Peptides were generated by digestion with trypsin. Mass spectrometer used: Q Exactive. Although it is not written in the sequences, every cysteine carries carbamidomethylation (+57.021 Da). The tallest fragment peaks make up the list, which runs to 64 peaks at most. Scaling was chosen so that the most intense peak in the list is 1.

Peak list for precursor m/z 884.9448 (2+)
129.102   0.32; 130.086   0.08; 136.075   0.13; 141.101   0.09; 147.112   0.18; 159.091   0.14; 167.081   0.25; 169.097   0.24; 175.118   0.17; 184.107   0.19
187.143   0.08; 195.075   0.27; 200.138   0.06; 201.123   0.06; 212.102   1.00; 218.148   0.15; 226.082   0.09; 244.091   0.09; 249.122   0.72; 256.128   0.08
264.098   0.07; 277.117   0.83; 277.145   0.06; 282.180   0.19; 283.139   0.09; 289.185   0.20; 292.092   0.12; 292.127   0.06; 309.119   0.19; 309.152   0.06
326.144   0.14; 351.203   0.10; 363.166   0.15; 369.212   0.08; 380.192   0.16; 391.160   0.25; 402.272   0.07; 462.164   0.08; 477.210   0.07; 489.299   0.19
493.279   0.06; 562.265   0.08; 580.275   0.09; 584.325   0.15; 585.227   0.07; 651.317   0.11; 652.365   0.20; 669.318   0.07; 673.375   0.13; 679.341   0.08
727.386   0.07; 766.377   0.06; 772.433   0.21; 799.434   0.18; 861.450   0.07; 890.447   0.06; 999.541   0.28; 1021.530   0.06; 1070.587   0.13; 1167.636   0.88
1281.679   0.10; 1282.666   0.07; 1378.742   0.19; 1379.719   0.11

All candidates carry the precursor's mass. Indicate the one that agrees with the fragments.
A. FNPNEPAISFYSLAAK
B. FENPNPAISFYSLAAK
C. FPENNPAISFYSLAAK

Option B: FENPNPAISFYSLAAK. Matched fragment ions of the b and y series: 11 for A, 15 for B and 12 for C.

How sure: 99%
Peak identities:
* 212.102 = internal-NP
* 1167.636 = y11
* 277.117 = b2
* 249.122 = a2
* 129.102 = y1-H2O
* 999.541 = y9
* 391.160 = b3
* 169.097 = internal-PA
* 289.185 = y3
* 652.365 = y6
* 184.107 = internal-NP-CO
* 1378.742 = y13
* 282.180 = internal-PAI
* 489.299 = y5
* 147.112 = y1
* 799.434 = y7
* 380.192 = internal-PNPA
* 218.148 = y2
* 363.166 = a3
* 584.325 = y11++
* 326.144 = internal-NPN
* 1070.587 = y10
* 136.075 = imm. Y
* 1281.679 = y12
* 244.091 = internal-EN
* 226.082 = internal-EN-H2O
* 141.101 = internal-PA-CO
* 283.139 = internal-NPA
* 369.212 = internal-PAIS
* 130.086 = y1-NH3
* 679.341 = internal-PAISFY
* 585.227 = b5-NH3
* 402.272 = y4
* 201.123 = y2-NH3
* 493.279 = internal-PNPAI
* 200.138 = y2-H2O